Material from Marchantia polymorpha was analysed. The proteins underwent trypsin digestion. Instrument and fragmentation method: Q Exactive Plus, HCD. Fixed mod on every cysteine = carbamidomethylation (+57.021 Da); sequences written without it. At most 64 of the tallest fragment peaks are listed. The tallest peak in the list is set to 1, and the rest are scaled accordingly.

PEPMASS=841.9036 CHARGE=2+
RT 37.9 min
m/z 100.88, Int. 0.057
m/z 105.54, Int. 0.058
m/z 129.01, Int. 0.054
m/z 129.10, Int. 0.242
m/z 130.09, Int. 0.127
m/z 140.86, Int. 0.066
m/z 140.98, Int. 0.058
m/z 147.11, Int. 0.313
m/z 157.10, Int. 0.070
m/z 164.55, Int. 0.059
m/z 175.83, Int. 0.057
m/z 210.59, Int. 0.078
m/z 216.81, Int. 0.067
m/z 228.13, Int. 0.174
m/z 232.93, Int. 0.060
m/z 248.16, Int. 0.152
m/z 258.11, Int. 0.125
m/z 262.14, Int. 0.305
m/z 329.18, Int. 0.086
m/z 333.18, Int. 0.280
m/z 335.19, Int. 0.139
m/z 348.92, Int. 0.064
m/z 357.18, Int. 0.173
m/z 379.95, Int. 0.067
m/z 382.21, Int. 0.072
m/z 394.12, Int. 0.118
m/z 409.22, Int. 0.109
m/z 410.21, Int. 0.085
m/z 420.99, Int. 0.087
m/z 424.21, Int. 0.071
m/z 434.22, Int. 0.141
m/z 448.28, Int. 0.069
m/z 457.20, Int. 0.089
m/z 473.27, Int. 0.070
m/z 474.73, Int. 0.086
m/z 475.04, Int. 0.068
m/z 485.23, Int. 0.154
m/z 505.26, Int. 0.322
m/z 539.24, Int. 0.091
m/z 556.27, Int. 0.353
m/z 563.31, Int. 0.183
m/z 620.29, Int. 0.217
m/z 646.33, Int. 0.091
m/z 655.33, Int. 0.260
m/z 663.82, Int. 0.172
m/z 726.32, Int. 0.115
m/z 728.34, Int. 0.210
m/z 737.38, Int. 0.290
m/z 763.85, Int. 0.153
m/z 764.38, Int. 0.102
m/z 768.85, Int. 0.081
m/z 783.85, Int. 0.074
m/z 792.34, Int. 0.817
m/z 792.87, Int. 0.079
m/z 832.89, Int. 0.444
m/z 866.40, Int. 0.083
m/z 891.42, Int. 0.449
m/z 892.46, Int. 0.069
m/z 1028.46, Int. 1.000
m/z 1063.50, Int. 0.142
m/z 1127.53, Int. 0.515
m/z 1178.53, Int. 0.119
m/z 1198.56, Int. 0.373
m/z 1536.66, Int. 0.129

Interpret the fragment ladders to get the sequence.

A precursor at m/z 841.9036 with charge 2+ means a neutral mass of 1681.793 Da.

Take water plus a proton (19.018) as the start and read the y series from the C-terminus:
y1 147.11: +128.09 = K
y2 262.14: +115.03 = D
y3 333.18: +71.04 = A
y4 434.22: +101.04 = T
y5 505.26: +71.04 = A
y6 620.29: +115.03 = D
y8 792.34: +172.05 = a gap that fits D + G (order open)
y10 1028.46: +236.12 = a gap that fits H + V (order open)
y11 1127.53: +99.07 = V
y12 1198.56: +71.03 = A
Last y -> MH+ (whole peptide): 484.24 = a gap of unknown composition

b-ion series, N-terminus onward, starting at 1.007 (a proton):
b 157.10: +156.09 = a gap that fits R, or G + V (order open)
b 228.13: +71.03 = A
b 357.18: +129.05 = E
b 485.23: +128.05 = Q
b 556.27: +71.04 = A
b 655.33: +99.06 = V
b 1063.50: +408.17 = a gap of unknown composition
b 1178.53: +115.03 = D
b 1536.66: +358.13 = a gap of unknown composition
Mass difference, last b ion to MH+ minus H2O: 128.13 = K

So far the sequence reads <gap 156.09>AEQAV<gap 236.12><gap 172.05>DATADK, with masses in place of the unread parts.

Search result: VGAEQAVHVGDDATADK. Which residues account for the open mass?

VG weighs 156.090, for the gap of 156.09.
HV weighs 236.127, for the gap of 236.12.
GD weighs 172.048, for the gap of 172.05.
The peptide's calculated mass is 1681.791 Da.

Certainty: 99%
Matched peaks:
1028.46	y10
792.34	y8
1127.53	y11
832.89	p-H2O++
1198.56	y12
556.27	b6
505.26	y5
147.11	y1
262.14	y2
333.18	y3
655.33	b7
129.10	a2
620.29	y6
728.34	y14++
228.13	b3
357.18	b4
663.82	y13++
485.23	b5
763.85	y15++
1063.50	b11
434.22	y4
1536.66	b16
130.09	y1-NH3
258.11	internal EQ
1178.53	b12
539.24	b6-NH3
329.18	a4
768.85	b16++
783.85	y16-NH3++
157.10	b2